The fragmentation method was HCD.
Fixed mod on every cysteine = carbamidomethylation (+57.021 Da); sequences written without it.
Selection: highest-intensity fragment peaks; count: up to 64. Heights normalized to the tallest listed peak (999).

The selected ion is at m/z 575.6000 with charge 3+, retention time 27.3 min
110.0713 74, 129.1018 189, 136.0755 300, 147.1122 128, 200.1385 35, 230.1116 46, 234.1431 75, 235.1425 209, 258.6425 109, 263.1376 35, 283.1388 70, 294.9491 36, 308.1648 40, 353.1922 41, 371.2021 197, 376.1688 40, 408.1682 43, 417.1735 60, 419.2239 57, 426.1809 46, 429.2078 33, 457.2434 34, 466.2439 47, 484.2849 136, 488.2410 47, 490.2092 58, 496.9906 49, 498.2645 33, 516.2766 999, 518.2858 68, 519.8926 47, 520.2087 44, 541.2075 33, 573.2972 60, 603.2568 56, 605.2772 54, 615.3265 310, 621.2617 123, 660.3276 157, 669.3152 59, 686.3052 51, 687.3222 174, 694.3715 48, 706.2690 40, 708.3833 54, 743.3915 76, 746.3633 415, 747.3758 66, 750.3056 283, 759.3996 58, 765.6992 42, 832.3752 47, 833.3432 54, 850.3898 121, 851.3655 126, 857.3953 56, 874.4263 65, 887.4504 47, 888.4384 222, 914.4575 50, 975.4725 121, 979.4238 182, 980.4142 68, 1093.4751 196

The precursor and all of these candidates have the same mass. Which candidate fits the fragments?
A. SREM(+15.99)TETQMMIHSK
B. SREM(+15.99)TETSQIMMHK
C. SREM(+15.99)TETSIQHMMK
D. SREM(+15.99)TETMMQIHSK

(A)
Looking at matched b and y ions, we get 17 for A, 9 for B, 9 for C and 13 for D.

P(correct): 90%
Identified fragments:
y6: 746.36
y5: 615.33
b6: 750.31
y3: 371.20
y1-H2O: 129.10
b8: 979.42
y4: 484.28
y1: 147.11
b7: 851.37
b5: 621.26
y8: 975.47
y2: 234.14
imm H: 110.07
y7: 874.43
b7-H2O++: 417.17
b8++: 490.21
y7-NH3: 857.40
b5-H2O: 603.26
b7-H2O: 833.34
b6-CH4SO: 686.31
y8++: 488.24
b7++: 426.18
b4: 520.21
y3-H2O: 353.19
internal MMI: 376.17
y5++: 308.16
y7-NH3++: 429.21